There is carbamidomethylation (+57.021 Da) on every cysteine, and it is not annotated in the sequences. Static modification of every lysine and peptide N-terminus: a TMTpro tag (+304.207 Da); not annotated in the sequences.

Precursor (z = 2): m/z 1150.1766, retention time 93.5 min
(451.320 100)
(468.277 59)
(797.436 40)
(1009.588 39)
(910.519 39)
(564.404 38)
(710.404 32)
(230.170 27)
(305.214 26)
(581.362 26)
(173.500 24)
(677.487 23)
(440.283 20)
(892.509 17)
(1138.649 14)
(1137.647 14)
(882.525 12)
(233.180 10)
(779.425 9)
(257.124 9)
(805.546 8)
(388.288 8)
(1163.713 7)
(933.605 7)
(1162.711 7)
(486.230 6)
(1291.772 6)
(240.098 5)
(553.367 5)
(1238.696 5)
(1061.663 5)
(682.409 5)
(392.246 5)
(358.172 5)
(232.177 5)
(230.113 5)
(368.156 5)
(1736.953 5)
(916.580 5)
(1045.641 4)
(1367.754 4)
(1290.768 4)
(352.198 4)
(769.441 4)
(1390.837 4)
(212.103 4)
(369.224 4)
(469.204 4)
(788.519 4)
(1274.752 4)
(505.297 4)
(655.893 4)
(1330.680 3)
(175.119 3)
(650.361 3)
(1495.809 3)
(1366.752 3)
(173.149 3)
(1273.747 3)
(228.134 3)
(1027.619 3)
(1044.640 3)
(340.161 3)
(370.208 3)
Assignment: YLESLVQTQQQLIK
Confidence in the match: high
Competing matches: none close
Mods: only the fixed ones
Chemical formula: C92[13C]14H177N21[15N]4O30
Explained intensity: 82%
Cleavages seen: 13 of 13
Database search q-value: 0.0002
Measured neutral mass: 2298.339 Da
Order not shown by the fragments: none
Assignments:
451.32	y1
564.40	y2
677.49	y3
805.55	y4
933.61	y5
1061.66	y6
1162.71	y7
1290.77	y8
468.28	b1
581.36	b2
710.40	b3
797.44	b4
910.52	b5
1009.59	b6
1137.65	b7
1238.70	b8
1366.75	b9
788.52	y4-NH3
916.58	y5-NH3
1044.64	y6-NH3
1273.75	y8-NH3
779.43	b4-H2O
892.51	b5-H2O
440.28	a1
553.37	a2
682.41	a3
769.44	a4
882.53	a5
212.10	int(QT-H2O)
228.13	int(VQ)
230.11	int(QT)
257.12	int(QQ)
340.16	int(QTQ-H2O)
358.17	int(QTQ)
370.21	int(QQL)
486.23	int(QTQQ)
305.21	tag ion
1138.65	b7 isotope
1163.71	y7 isotope
1274.75	y8-NH3 isotope
1291.77	y8 isotope
1367.75	b9 isotope

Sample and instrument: The sample was prepared from Rattus norvegicus. Experimental condition: material: whole brain. The enzyme used for digestion was trypsin. The measurements used Orbitrap Fusion as the mass spectrometer and HCD for fragmentation.